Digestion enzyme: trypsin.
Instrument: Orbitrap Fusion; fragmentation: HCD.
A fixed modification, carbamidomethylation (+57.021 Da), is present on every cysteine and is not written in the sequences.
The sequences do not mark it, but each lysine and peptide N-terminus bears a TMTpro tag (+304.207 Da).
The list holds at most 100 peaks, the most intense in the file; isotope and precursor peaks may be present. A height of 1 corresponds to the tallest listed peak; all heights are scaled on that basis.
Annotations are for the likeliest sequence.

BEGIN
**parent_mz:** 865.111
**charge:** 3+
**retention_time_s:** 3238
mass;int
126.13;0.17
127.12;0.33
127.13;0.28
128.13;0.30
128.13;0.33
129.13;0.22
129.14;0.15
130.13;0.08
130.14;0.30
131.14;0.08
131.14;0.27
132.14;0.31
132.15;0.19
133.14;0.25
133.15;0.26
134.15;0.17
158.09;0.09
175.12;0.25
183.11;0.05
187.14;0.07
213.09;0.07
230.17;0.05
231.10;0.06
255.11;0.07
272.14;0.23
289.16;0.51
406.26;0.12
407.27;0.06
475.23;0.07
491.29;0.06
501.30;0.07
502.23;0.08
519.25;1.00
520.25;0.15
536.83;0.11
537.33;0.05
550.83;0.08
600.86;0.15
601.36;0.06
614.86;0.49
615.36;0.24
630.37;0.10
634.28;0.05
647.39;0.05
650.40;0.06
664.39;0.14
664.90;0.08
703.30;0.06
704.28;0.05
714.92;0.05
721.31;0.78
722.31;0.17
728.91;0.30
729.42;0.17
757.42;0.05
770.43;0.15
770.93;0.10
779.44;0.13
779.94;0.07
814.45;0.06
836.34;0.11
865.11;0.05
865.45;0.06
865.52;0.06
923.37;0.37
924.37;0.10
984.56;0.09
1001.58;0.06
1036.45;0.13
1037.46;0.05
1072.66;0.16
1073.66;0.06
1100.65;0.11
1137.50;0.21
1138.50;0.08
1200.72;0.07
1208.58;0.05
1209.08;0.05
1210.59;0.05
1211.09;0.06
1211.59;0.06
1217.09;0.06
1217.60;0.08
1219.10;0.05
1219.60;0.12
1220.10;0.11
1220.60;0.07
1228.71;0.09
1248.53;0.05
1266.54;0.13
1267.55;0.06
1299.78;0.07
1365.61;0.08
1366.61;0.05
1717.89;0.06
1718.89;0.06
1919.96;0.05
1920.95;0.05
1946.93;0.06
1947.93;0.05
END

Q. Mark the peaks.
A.
y1: 175.12
y2: 289.16
y4: 519.25
y5: 634.28
y6: 721.31
y7: 836.34
y8: 923.37
y9: 1036.45
y10: 1137.50
y11: 1266.54
y12: 1365.61
y18: 1946.93
b1: 491.29
b2: 647.39
b6: 1001.58
b6++: 501.30
b7: 1100.65
b7++: 550.83
b8: 1228.71
b8++: 614.86
b9++: 664.39
b10++: 728.91
b11++: 779.44
y1-NH3: 158.09
y2-NH3: 272.14
y4-NH3: 502.23
y6-H2O: 703.30
y6-NH3: 704.28
y11-H2O: 1248.53
b2-NH3: 630.37
b4-NH3: 814.45
b6-NH3: 984.56
b11-H2O++: 770.43
a7: 1072.66
a8: 1200.72
parent+++: 865.11
int(ET-H2O): 213.09
int(ET): 231.10
tag reporter: 126.13
tag reporter: 127.12
tag reporter: 127.13
tag reporter: 128.13
tag reporter: 128.13
tag reporter: 129.13
tag reporter: 129.14
tag reporter: 130.13
tag reporter: 130.14
tag reporter: 131.14
tag reporter: 131.14
tag reporter: 132.14
tag reporter: 132.15
tag reporter: 133.14
tag reporter: 133.15
tag reporter: 134.15
y4 iso1: 520.25
b8++ iso1: 615.36
b9++ iso1: 664.90
y6 iso1: 722.31
b10++ iso1: 729.42
b11-H2O++ iso1: 770.93
b11++ iso1: 779.94
parent+++ iso1: 865.45
y8 iso1: 924.37
y9 iso1: 1037.46
a7 iso1: 1073.66
y10 iso1: 1138.50
y11 iso1: 1267.55
y12 iso1: 1366.61
y18 iso1: 1947.93

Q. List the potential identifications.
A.
  WRPSIGVQVETISDSDTENR, probability 99%

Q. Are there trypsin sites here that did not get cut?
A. Zero missed sites.

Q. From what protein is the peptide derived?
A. Disks large-associated protein 3 (Dlgap3, P97838), residues 629 to 648.

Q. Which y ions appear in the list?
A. y1, y2, y4, y5, y6, y7, y8, y9, y10, y11, y12 and y18.

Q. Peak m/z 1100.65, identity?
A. The peak at m/z 1100.65 is assigned to b7, which represents the first 7 residues (WRPSIGV), charge 1+.